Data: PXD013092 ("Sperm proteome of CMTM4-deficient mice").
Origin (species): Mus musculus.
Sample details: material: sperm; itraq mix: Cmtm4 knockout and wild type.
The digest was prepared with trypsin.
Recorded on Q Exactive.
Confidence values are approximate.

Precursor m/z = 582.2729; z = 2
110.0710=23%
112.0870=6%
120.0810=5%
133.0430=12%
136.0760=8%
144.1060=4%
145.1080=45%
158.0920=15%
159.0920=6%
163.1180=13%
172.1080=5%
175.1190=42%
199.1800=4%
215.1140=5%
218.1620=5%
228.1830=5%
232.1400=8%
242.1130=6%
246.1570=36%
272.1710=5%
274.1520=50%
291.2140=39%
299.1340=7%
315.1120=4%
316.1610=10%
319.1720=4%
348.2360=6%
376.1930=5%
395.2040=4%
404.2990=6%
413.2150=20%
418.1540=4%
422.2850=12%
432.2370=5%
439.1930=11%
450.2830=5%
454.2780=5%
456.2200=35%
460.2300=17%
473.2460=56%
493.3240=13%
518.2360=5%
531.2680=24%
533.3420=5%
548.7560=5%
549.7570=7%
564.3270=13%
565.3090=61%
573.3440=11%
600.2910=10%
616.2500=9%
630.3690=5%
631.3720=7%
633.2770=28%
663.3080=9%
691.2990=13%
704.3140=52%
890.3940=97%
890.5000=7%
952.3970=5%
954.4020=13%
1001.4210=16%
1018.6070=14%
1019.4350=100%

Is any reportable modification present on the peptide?
The answer is yes: an iTRAQ 4-plex tag on the N-terminus and carbamidomethylation on C4.

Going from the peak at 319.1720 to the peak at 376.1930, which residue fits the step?
With a residue mass of 57.0215, glycine (G) matches the gap of 57.0210.

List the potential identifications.
(itraq4)-EWAC(cam)PGSGR
Est. probability: 0.99

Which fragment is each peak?
R-17 immonium 112.0870
C(cam) immonium 133.0430
tag ion 145.1080
y1-17 158.0920
W immonium 159.0920
y1 175.1190
y2-17 215.1140
y2 232.1400
internal-PGS 242.1130
a1 246.1570
b1 274.1520
internal-PGSG 299.1340
internal-C(cam)PG 315.1120
y3 319.1720
y4 376.1930
internal-WAC(cam) 418.1540
a2 432.2370
y5-17 456.2200
b2 460.2300
y5 473.2460
b3 531.2680
y6-17 616.2500
y6 633.2770
a4 663.3080
b4 691.2990
y7 704.3140
y8 890.3940

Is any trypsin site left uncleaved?
No site was missed.

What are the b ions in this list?
b1, b2, b3 and b4.